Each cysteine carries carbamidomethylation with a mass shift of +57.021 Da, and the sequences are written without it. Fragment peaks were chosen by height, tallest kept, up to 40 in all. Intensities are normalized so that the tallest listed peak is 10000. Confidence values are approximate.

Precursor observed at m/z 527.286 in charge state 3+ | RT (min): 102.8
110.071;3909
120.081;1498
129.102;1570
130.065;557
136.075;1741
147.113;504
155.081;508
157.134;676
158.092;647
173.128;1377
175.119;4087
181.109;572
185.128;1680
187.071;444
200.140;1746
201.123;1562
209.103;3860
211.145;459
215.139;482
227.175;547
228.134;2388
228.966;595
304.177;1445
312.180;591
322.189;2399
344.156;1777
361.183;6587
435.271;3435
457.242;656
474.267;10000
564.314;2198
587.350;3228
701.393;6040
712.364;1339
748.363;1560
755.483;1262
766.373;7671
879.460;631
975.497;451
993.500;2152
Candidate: HALLESDINIIGER, probability 99%
Elemental formula: C68H114N20O23
Species: Caenorhabditis elegans
Precursor neutral mass: 1578.836 Da
Order taken from the database: H1-A2, S6-D7, G12-E13
Matched peaks:
| m/z | ion |
|---|---|
| 474.267 | y4 |
| 766.373 | b7 |
| 361.183 | y3 |
| 701.393 | y6 |
| 175.119 | y1 |
| 110.071 | immonium H |
| 209.103 | b2 |
| 435.271 | b4 |
| 587.350 | y5 |
| 322.189 | b3 |
| 228.134 | int(IN) |
| 564.314 | b5 |
| 993.500 | b9 |
| 344.156 | y3-NH3 |
| 200.140 | int(IN-CO) |
| 185.128 | int(AL) |
| 748.363 | b7-H2O |
| 304.177 | b3-H2O |
| 157.134 | int(AL-CO) |
| 457.242 | y4-NH3 |
| 158.092 | y1-NH3 |
| 879.460 | b8 |
| 181.109 | a2 |
| 227.175 | int(LL) |
| 975.497 | b9-H2O |
| 187.071 | int(GE) |

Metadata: The biological source of the sample is Caenorhabditis elegans. Experimental condition: material: whole animals, neuronal proteins labelled by TurboID; genotype: pan-neuronal pkc-1(A160E) gain of function; pan-neuronal TurboID; time: young adult; extract: streptavidin-enriched proteins, total peptides. Proteolysis was carried out with trypsin. Acquisition: HCD on Q Exactive HF.